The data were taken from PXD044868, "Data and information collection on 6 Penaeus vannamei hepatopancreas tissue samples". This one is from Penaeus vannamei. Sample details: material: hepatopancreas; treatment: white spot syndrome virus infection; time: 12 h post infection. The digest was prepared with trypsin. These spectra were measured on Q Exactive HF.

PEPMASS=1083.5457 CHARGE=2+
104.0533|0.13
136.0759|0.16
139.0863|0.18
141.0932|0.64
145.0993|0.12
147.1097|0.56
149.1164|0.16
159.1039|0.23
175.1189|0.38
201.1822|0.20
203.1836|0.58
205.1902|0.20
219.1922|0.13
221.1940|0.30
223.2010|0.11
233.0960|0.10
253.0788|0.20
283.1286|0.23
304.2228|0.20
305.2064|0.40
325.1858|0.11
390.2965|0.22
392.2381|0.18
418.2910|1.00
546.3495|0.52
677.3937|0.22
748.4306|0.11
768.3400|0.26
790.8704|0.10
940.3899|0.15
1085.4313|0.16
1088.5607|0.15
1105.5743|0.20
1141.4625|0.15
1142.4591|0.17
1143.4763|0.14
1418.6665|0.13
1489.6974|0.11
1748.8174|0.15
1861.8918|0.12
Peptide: not identified